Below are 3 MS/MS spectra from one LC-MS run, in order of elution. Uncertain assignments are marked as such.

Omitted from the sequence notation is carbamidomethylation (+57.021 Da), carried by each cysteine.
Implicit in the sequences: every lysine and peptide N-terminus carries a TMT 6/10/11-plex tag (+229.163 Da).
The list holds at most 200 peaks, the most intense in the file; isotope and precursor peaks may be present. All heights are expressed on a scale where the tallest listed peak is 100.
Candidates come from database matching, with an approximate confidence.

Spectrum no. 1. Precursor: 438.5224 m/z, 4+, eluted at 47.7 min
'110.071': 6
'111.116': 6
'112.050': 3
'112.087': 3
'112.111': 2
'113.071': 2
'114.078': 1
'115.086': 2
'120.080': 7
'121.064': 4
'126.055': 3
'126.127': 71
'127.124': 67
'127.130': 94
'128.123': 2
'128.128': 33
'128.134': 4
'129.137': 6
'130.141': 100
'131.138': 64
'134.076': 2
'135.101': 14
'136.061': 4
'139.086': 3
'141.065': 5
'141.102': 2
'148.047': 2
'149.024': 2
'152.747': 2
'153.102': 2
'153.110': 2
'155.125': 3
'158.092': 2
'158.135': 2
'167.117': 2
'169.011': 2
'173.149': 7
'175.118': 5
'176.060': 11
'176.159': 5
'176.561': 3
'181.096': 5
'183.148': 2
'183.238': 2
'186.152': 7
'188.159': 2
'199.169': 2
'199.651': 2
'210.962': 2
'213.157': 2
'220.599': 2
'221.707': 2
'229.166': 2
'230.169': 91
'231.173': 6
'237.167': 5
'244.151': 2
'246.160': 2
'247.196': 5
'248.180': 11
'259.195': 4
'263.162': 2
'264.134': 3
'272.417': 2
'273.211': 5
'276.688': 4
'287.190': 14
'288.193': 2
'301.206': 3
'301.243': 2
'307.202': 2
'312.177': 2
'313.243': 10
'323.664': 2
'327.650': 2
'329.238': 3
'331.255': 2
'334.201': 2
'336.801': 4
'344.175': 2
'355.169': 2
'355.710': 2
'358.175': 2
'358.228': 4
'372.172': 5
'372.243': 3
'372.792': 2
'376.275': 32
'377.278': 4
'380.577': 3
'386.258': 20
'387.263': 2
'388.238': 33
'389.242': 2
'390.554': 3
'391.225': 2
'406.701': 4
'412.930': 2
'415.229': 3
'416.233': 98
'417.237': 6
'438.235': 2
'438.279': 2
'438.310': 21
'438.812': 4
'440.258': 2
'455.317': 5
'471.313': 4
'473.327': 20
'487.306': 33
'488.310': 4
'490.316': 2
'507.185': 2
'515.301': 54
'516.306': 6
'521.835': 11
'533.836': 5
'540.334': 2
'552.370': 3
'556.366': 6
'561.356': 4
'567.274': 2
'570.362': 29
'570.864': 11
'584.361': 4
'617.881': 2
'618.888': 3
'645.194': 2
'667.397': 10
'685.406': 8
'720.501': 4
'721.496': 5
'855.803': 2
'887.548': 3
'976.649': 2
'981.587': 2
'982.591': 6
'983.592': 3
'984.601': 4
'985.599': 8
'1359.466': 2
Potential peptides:
1. GEVPPKET(-h2o)PK | 0.90
Species: Homo sapiens
Peaks accounted for: [(130.141, "tag reporter"), (416.233, "b2"), (127.130, "tag reporter"), (230.169, "whole tag"), (126.127, "tag reporter"), (127.124, "tag reporter"), (131.138, "tag reporter"), (515.301, "b3"), (388.238, "a2"), (128.128, "tag reporter"), (487.306, "a3"), (376.275, "y1"), (570.362, "y6++"), (473.327, "y2"), (287.190, "b1"), (570.864, "y6++ iso1"), (521.835, "y5++"), (667.397, "y4-H2O"), (685.406, "y4"), (556.366, "y3"), (231.173, "whole tag iso1"), (516.306, "b3 iso1"), (417.237, "b2 iso1"), (129.137, "tag reporter"), (455.317, "y2-H2O"), (533.836, "b6++"), (237.167, "y2++"), (181.096, "internal T(-h2o)P"), (584.361, "precursor+++"), (488.310, "a3 iso1"), (561.356, "y6-H2O++"), (377.278, "y1 iso1"), (128.134, "tag reporter"), (259.195, "a1"), (618.888, "y7++"), (380.577, "y6+++"), (552.370, "internal PPK"), (128.123, "tag reporter"), (334.201, "y4-H2O++"), (389.242, "a2 iso1"), (153.102, "internal T(-h2o)P-CO"), (412.930, "y7+++"), (288.193, "b1 iso1")]

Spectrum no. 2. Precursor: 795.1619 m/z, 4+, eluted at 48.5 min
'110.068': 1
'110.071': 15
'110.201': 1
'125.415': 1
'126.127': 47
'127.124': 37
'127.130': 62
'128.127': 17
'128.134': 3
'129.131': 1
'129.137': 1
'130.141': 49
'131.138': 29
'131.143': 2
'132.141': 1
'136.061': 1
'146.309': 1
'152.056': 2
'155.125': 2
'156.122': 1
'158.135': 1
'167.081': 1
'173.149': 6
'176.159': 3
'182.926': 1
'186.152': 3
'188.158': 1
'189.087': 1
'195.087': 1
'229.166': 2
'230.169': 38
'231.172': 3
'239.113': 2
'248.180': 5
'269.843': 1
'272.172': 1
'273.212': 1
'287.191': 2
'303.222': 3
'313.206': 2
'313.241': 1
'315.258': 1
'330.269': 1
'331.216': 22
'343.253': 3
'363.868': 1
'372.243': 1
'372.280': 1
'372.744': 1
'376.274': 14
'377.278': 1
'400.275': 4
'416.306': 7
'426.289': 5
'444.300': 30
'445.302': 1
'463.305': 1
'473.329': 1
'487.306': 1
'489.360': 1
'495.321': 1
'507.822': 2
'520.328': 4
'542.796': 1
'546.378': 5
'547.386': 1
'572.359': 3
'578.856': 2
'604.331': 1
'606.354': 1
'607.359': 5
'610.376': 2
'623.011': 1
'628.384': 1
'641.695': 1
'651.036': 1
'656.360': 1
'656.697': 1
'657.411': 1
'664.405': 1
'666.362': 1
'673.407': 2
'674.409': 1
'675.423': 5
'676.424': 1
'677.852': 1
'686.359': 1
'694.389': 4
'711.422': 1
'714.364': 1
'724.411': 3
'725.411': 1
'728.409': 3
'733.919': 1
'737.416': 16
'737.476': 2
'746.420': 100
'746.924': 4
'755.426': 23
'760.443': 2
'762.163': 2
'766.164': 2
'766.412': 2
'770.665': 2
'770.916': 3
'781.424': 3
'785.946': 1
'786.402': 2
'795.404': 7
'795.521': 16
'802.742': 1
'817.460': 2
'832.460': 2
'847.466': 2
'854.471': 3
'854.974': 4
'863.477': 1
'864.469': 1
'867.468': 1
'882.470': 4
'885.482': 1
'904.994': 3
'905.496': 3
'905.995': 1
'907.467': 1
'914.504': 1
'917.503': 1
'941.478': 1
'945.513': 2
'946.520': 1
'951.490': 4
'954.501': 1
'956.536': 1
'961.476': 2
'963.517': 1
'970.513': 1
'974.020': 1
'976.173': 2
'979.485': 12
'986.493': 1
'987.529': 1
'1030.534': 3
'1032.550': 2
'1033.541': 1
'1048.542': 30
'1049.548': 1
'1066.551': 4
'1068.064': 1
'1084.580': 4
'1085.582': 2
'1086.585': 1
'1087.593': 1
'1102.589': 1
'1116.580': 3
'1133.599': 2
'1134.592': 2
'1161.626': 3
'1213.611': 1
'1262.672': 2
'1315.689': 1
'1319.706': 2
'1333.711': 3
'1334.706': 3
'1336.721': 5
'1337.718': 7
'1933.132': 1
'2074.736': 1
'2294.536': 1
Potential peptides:
1. LTQTSGQSTHTHKEPAS(ph)GDEGIK as its M+1 isotope | 0.80
2. LTQTSGQSTHT(ph)HKEPASGDEGIK as its M+1 isotope | 0.20
The peaks do not settle the modification site.
Species: Homo sapiens
Peaks accounted for for the first candidate: [(127.130, "tag reporter"), (130.141, "tag reporter"), (126.127, "tag reporter"), (230.169, "whole tag"), (127.124, "tag reporter"), (444.300, "b2"), (131.138, "tag reporter"), (128.127, "tag reporter"), (110.071, "immonium H"), (376.274, "y1"), (416.306, "a2"), (426.289, "b2-H2O"), (675.423, "y4"), (546.378, "y3"), (1084.580, "y9-H3PO4"), (854.974, "y12-H3PO4++ iso1"), (343.253, "b1"), (572.359, "b3"), (904.994, "y13-H3PO4++"), (854.471, "y12-H3PO4++"), (231.172, "whole tag iso1"), (128.134, "tag reporter"), (905.496, "y13-H3PO4++ iso1"), (1116.580, "b9-NH3"), (1085.582, "y9-H3PO4 iso1"), (760.443, "b5"), (1134.592, "b9 iso1"), (945.513, "b7"), (673.407, "b4"), (1133.599, "b9"), (817.460, "b6"), (847.466, "y6"), (131.143, "tag reporter"), (1032.550, "b8"), (676.424, "y4 iso1"), (674.409, "b4 iso1"), (315.258, "a1"), (725.411, "internal THKE"), (547.386, "y3 iso1"), (987.529, "y8-H3PO4"), (1086.585, "y9-H3PO4 iso2"), (657.411, "y4-H2O"), (785.946, "y11-H3PO4++"), (905.995, "y13-H3PO4++ iso2"), (129.137, "tag reporter"), (1087.593, "y9-H3PO4 iso3"), (377.278, "y1 iso1"), (129.131, "tag reporter"), (445.302, "b2 iso1"), (1213.611, "y10-H3PO4"), (946.520, "b7 iso1"), (489.360, "y2"), (686.359, "b11++"), (542.796, "y9-H3PO4++"), (132.141, "tag reporter iso1")]

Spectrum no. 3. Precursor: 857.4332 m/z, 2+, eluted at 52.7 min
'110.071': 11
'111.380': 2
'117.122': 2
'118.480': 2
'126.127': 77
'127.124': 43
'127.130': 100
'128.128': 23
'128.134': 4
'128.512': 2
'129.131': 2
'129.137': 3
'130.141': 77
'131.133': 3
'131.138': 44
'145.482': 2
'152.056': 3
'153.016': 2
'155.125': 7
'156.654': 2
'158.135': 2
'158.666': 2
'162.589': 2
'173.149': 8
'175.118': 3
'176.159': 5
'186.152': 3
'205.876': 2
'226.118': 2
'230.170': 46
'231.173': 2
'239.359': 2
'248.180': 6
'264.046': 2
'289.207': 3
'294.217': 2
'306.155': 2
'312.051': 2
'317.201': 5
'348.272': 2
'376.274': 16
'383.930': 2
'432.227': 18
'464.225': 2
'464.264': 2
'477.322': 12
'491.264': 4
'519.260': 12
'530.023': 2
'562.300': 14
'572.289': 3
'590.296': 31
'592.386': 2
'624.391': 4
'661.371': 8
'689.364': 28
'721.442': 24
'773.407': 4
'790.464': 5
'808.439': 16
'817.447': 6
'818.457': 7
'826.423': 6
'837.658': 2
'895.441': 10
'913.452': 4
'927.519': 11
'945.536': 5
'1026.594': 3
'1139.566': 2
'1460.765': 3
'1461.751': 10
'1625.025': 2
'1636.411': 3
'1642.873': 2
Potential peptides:
1. SDSAVHS(ph)PFTK | 0.99
Species: Homo sapiens
Peaks accounted for: [(127.130, "tag reporter"), (126.127, "tag reporter"), (130.141, "tag reporter"), (230.170, "whole tag"), (131.138, "tag reporter"), (127.124, "tag reporter"), (590.296, "b4"), (689.364, "b5"), (721.442, "y4"), (128.128, "tag reporter"), (432.227, "b2"), (808.439, "precursor-H3PO4++"), (376.274, "y1"), (562.300, "a4"), (519.260, "b3"), (477.322, "y2"), (927.519, "y6-H3PO4"), (110.071, "immonium H"), (895.441, "b7-H3PO4"), (661.371, "a5"), (826.423, "b6"), (790.464, "y5-H3PO4"), (317.201, "b1"), (624.391, "y3"), (128.134, "tag reporter"), (491.264, "a3"), (289.207, "a1"), (1026.594, "y7-H3PO4"), (131.133, "tag reporter"), (572.289, "b4-H2O"), (129.137, "tag reporter"), (231.173, "whole tag iso1"), (464.264, "y6-H3PO4++"), (1139.566, "b9-H3PO4"), (129.131, "tag reporter")]

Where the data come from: Taxon: Homo sapiens. Proteolysis: trypsin. Spectrometer: Q Exactive.